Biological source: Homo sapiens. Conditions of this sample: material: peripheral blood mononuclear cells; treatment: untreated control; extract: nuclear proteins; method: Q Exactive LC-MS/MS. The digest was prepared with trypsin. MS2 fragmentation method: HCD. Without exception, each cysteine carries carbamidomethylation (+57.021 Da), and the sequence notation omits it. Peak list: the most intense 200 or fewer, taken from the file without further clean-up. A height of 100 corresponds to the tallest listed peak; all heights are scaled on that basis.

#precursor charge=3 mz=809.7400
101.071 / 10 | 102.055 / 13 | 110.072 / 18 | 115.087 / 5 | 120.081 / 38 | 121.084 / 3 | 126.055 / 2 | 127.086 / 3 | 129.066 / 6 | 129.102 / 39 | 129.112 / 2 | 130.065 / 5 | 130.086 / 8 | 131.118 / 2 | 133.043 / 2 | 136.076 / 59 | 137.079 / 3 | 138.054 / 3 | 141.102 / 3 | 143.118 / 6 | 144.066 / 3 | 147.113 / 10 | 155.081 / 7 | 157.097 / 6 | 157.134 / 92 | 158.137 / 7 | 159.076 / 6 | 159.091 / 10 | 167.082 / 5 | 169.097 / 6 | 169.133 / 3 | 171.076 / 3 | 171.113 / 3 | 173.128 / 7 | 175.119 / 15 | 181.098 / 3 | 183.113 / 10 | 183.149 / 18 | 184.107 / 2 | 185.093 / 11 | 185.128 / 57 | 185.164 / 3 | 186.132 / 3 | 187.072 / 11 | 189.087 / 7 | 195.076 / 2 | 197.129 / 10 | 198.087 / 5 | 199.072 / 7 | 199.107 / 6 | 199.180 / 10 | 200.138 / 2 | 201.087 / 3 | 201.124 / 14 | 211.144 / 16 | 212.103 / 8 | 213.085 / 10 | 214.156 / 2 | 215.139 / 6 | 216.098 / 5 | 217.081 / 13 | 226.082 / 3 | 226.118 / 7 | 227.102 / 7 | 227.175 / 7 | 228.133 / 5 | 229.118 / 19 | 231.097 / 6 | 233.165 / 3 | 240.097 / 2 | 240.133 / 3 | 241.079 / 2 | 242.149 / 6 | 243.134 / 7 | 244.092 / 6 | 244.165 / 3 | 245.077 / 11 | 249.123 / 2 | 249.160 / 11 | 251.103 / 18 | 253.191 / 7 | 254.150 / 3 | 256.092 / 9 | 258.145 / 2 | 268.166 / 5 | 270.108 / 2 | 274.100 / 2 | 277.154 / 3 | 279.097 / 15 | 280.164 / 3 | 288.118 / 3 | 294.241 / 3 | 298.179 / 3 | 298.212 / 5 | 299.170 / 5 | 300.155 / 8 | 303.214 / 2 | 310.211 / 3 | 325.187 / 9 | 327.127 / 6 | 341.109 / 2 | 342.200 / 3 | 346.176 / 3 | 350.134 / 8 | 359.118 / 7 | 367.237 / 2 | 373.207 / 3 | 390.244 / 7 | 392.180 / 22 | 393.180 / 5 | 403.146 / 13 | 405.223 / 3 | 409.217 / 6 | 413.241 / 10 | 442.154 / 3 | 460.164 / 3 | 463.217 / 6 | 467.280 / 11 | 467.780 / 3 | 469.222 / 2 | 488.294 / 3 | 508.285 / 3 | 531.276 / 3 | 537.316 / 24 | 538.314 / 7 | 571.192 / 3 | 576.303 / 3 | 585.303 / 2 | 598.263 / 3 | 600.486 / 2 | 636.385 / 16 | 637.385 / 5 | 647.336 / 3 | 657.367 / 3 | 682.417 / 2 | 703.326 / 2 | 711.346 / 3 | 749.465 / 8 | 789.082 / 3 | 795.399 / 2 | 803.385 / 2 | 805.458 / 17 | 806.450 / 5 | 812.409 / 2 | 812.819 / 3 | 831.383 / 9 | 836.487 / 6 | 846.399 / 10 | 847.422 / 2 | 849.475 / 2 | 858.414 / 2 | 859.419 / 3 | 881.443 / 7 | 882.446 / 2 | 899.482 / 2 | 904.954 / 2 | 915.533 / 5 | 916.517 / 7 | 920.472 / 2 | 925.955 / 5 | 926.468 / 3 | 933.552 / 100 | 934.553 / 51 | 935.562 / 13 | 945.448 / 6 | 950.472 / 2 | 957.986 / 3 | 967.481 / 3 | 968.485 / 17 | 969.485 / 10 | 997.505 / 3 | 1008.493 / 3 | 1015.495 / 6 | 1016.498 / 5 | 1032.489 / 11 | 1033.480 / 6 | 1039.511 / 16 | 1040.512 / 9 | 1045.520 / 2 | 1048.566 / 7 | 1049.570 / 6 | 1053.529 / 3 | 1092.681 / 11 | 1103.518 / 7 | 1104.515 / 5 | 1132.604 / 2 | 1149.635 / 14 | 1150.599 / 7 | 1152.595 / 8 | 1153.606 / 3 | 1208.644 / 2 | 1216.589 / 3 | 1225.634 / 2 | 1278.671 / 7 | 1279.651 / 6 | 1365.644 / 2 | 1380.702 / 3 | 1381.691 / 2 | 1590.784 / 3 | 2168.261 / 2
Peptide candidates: {"ALLDYLDENTETDPSLVFSRK isolated at M+1": 0.90}
PTMs: none; Elemental formula: C107H168N26O38; Calculated mass: 2425.2013 Da; Bonds covered: 15 of 20; Source protein: Nipped-B-like protein (NIPBL, Q6KC79); Protein positions: 1654-1674; Species: Homo sapiens; Precursor neutral mass: 2426.198 Da (M+1 peak); Residues the ladder does not order: A1-L2, L6-T10
Fragment ions:
102.055,imm. E
120.081,imm. F
121.084,imm. F iso1
129.102,y1-H2O
129.112,imm. R
130.086,y1-NH3
136.076,imm. Y
137.079,imm. Y iso1
147.113,y1
157.097,PS-CO internal
157.134,a2
158.137,a2 iso1
167.082,PS-H2O internal
173.128,SL-CO internal
183.113,SL-H2O internal
185.093,PS internal
185.128,b2
186.132,b2 iso1
189.087,TD-CO internal
198.087,NT-H2O internal
199.072,TD-H2O internal
199.180,LL-CO internal
201.124,SL internal
213.085,DP internal
216.098,NT internal
217.081,TD internal
226.082,EN-H2O internal
227.175,LL internal
229.118,LD internal
231.097,TE internal
244.092,EN internal
245.077,DE internal
249.160,YL-CO internal
251.103,DY-CO internal
277.154,YL internal
279.097,DY internal
280.164,PSL-H2O internal
298.179,PSL internal
298.212,b3
303.214,y2
341.109,DEN-H2O internal
342.200,LLD internal
359.118,DEN internal
390.244,y3
392.180,LDY internal
393.180,LDY internal iso1
413.241,b4
460.164,DENT internal
467.280,y8++
467.780,y8++ iso1
537.316,y4
576.303,b5
636.385,y5
637.385,y5 iso1
749.465,y6
803.385,y14-NH3++
836.487,y7
915.533,y8-H2O
916.517,y8-NH3
925.955,y16++
933.552,y8
934.553,y8 iso1
935.562,y8 iso2
1048.566,y9
1049.570,y9 iso1
1132.604,y10-NH3
1149.635,y10
1278.671,y11